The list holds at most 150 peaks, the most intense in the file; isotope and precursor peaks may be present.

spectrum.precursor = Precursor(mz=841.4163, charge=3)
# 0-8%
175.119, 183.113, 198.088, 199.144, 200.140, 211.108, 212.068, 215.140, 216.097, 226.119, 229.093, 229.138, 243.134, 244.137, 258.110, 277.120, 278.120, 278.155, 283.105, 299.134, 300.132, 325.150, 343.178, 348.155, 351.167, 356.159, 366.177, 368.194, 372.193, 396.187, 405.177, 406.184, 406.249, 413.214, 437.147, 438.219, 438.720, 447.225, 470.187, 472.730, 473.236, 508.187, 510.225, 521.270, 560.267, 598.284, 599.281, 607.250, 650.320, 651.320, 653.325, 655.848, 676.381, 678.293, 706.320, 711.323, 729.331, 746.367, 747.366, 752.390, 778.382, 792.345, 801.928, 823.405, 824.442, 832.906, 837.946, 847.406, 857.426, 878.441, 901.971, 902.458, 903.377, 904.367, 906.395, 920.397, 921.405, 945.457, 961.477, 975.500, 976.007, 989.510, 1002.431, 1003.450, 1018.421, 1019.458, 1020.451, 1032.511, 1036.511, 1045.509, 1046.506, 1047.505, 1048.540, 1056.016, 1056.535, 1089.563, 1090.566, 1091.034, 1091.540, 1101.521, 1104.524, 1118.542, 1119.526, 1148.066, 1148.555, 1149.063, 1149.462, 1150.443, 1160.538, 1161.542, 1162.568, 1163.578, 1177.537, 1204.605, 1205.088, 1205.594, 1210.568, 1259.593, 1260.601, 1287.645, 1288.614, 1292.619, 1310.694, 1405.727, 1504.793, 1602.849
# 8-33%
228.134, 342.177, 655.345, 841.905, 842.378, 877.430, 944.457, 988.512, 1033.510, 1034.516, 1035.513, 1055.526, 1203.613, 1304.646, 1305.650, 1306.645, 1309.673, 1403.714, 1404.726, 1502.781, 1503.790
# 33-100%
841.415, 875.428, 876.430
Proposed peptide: INNAC[Carbamidomethyl]FEAVVVTN[Deamidated]TIPQEDKMK (confidence 25%); or other (confidence 75%)
Observed mass: 2521.227 Da
Annotated peaks: [(841.42, "precursor+++"), (875.43, "y7+"), (876.43, "y7+ M+1"), (228.13, "b2+"), (877.43, "y7+ M+2"), (342.18, "b3+"), (1404.73, "y12+"), (1503.79, "y13+"), (1055.53, "y18++"), (988.51, "y8+"), (975.50, "y17++"), (229.09, "internal NN"), (277.12, "internal FE"), (1091.54, "y19++ M+1"), (1148.07, "y20++"), (211.11, "b2-NH3+"), (300.13, "internal NNA"), (1091.03, "y19++"), (1205.59, "y21++ M+1"), (1089.56, "y9+"), (438.22, "y7++"), (508.19, "internal AC[Carbamidomethyl]FE"), (989.51, "y8+ M+1"), (1019.46, "b9+"), (1405.73, "y12+ M+1"), (920.40, "b8+"), (1602.85, "y14+"), (1118.54, "b10+"), (215.14, "internal TI"), (729.33, "internal PQEDKM"), (598.28, "internal PQEDK"), (976.01, "y17++ M+1"), (396.19, "b4-NH3+"), (413.21, "b4+"), (521.27, "y4+"), (438.72, "y7++ M+1"), (1046.51, "y18-H2O++"), (325.15, "b3-NH3+"), (878.44, "y7+ M+3"), (348.16, "internal FEA"), (1002.43, "b9-NH3+"), (470.19, "internal PQED"), (406.25, "y3+"), (1504.79, "y13+ M+1"), (901.97, "y16++"), (278.16, "y2+"), (801.93, "y14++"), (1205.09, "y21++"), (921.41, "b8+ M+1"), (650.32, "y5+"), (200.14, "a2+"), (226.12, "internal PQ"), (343.18, "b3+ M+1"), (1288.61, "y11-NH3+"), (653.33, "y11++"), (903.38, "b8-NH3+"), (752.39, "y13++"), (778.38, "y6+"), (258.11, "internal QE"), (199.14, "internal VV"), (229.14, "b2+ M+1"), (447.23, "internal FEAV"), (857.43, "y7-H2O+"), (1287.65, "y11-H2O+"), (651.32, "y5+ M+1"), (1101.52, "b10-NH3+")]

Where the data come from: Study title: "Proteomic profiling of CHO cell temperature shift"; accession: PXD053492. The sample material stems from Cricetulus griseus. Recorded for this sample: strain: CHO-K1 (monoclonal antibody producing); material: cells; medium: SFM-II; treatment: 37 °C (no shift). Peptides were generated by digestion with trypsin. Instrument and fragmentation method: Orbitrap Eclipse, HCD.